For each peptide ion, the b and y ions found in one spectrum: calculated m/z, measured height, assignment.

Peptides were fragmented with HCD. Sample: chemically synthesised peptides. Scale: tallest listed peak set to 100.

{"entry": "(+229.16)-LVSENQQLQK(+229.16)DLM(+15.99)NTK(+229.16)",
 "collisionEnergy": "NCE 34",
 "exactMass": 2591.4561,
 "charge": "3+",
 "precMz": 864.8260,
 "ms2": [[871.50,100,"b11++"],[343.25,80,"b1"],[442.32,50,"b2"],[376.28,40,"y1"],[591.37,30,"y3"],[658.40,30,"b4"],[813.98,30,"b10++"],[928.04,30,"b12++"],[477.32,20,"y2"],[772.44,20,"b5"],[851.49,20,"y5"],[900.50,20,"b6"],[529.35,10,"b3"],[738.40,10,"y4"],[1028.56,10,"b7"],[1141.64,10,"b8"]]}

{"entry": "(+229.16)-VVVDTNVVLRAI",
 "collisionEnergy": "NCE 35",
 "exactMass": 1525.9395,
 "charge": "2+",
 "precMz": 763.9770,
 "ms2": [[329.24,100,"b1"],[885.55,84,"y8"],[642.40,78,"b4"],[428.31,60,"b2"],[1198.72,51,"y11"],[662.91,49,"b10++"],[857.49,44,"b6"],[956.56,29,"b7"],[1099.65,27,"y10"],[1000.58,24,"y9"],[527.38,23,"b3"],[698.43,15,"b11++"],[1055.63,15,"b8"],[743.45,11,"b5"],[472.32,10,"y4"],[571.39,8,"y5"],[359.24,7,"y3"],[670.46,7,"y6"],[784.50,7,"y7"],[1168.71,5,"b9"],[203.14,3,"y2"]]}

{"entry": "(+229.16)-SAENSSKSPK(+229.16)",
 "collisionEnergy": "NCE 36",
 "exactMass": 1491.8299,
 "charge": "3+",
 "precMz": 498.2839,
 "ms2": [[473.33,100,"y2"],[560.36,49,"y3"],[376.28,48,"y1"],[805.39,35,"b6"],[631.32,27,"b4"],[718.36,24,"b5"],[517.28,23,"b3"],[237.17,19,"y2++"],[510.76,19,"b8++"],[388.24,11,"b2"],[688.46,8,"y4"],[317.20,4,"b1"]]}

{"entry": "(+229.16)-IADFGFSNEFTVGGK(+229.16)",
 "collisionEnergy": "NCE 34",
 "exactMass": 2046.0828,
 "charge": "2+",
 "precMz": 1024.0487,
 "ms2": [[529.32,100,"b3"],[490.32,68,"y3"],[343.25,44,"b1"],[414.29,24,"b2"],[589.39,24,"y4"],[690.43,23,"y5"],[433.30,20,"y2"],[837.50,19,"y6"],[676.39,18,"b4"],[733.41,17,"b5"],[880.48,16,"b6"],[1518.78,16,"y12"],[376.28,15,"y1"],[1210.59,14,"b9"],[1167.62,13,"y9"],[1371.71,12,"y11"],[966.55,9,"y7"],[967.51,9,"b7"],[1081.55,9,"b8"],[1080.59,7,"y8"],[1357.66,7,"b10"],[1458.71,7,"b11"],[1314.69,5,"y10"],[1704.84,5,"y14"],[1633.81,4,"y13"],[1557.78,3,"b12"],[1614.80,1,"b13"]]}

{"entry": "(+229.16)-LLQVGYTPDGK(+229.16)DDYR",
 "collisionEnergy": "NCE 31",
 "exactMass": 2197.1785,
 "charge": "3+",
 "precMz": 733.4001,
 "ms2": [[931.01,100,"b13++"],[338.18,88,"y2"],[491.76,48,"y6++"],[1216.68,20,"b9"],[343.25,14,"b1"],[873.50,13,"b12++"],[584.40,12,"b3"],[740.49,11,"b5"],[928.47,11,"y14++"],[453.21,10,"y3"],[683.47,10,"b4"],[597.80,9,"y8++"],[456.34,8,"b2"],[1004.60,8,"b7"],[1012.54,8,"b14++"],[758.37,7,"y11++"],[903.55,7,"b6"],[1194.60,7,"y8"],[175.12,6,"y1"],[807.90,6,"y12++"],[871.93,6,"y13++"],[982.52,4,"y6"],[648.33,2,"y9++"],[1515.73,2,"y11"],[729.86,1,"y10++"],[1295.64,1,"y9"]]}

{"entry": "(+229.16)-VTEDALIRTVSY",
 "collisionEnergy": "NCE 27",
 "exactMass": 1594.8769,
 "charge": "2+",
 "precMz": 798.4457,
 "ms2": [[922.54,100,"y8"],[674.36,92,"b4"],[1267.65,56,"y11"],[664.39,39,"b10++"],[707.91,37,"b11++"],[329.24,36,"b1"],[858.48,31,"b6"],[564.33,27,"b8++"],[971.56,17,"b7"],[1037.56,17,"y9"],[559.33,14,"b3"],[745.39,11,"b5"],[614.86,10,"b9++"],[430.29,9,"b2"],[269.11,8,"y2"],[625.33,8,"y5"],[1166.61,8,"y10"],[738.41,6,"y6"],[851.50,5,"y7"],[182.08,2,"y1"]]}

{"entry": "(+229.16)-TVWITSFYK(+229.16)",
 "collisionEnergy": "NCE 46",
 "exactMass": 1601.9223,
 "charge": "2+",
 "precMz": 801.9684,
 "ms2": [[331.22,100,"b1"],[430.29,73,"b2"],[616.37,37,"b3"],[376.28,25,"y1"],[539.34,15,"y2"],[729.45,8,"b4"],[686.41,6,"y3"],[773.44,6,"y4"],[874.49,6,"y5"],[830.50,5,"b5"],[987.57,2,"y6"],[917.53,1,"b6"]]}

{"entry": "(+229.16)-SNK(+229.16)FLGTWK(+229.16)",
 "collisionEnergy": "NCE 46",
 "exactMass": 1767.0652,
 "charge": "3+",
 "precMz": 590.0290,
 "ms2": [[376.28,100,"y1"],[720.42,78,"y4"],[562.36,64,"y2"],[394.76,48,"b3++"],[431.25,38,"b2"],[468.29,36,"b4++"],[553.34,35,"b6++"],[317.20,33,"b1"],[663.40,29,"y3"],[833.51,28,"y5"],[788.50,24,"b3"],[935.57,19,"b4"],[980.58,19,"y6"],[524.83,17,"b5++"],[1048.66,13,"b5"],[603.87,9,"b7++"],[1105.68,8,"b6"]]}

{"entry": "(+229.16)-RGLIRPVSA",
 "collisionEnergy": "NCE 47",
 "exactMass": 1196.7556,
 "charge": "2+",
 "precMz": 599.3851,
 "ms2": [[669.46,100,"b4"],[511.35,98,"b7++"],[177.09,95,"y2"],[812.50,95,"y8"],[373.21,65,"y4"],[386.27,65,"b1"],[556.38,52,"b3"],[413.28,50,"b5++"],[529.31,43,"y5"],[554.86,35,"b8++"],[335.23,30,"b4++"],[443.29,27,"b2"],[461.81,20,"b6++"],[276.16,15,"y3"],[642.39,12,"y6"],[755.48,10,"y7"]]}

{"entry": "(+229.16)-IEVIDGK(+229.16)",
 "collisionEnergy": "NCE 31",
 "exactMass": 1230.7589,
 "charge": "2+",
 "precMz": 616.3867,
 "ms2": [[433.30,100,"y2"],[799.48,76,"b5"],[889.52,41,"y6"],[472.30,33,"b2"],[343.25,30,"b1"],[661.41,28,"y4"],[571.37,27,"b3"],[760.48,24,"y5"],[548.32,22,"y3"],[684.45,17,"b4"],[376.28,4,"y1"]]}

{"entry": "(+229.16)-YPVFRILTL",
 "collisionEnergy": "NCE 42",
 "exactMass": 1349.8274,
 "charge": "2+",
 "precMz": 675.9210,
 "ms2": [[393.23,100,"b1"],[958.61,87,"y8"],[589.35,82,"b3"],[446.77,36,"b5++"],[233.15,22,"y2"],[736.42,21,"b4"],[762.49,9,"y6"],[490.29,8,"b2"],[503.31,8,"b6++"],[861.56,7,"y7"],[559.85,6,"b7++"],[615.42,6,"y5"],[132.10,5,"y1"],[610.37,4,"b8++"]]}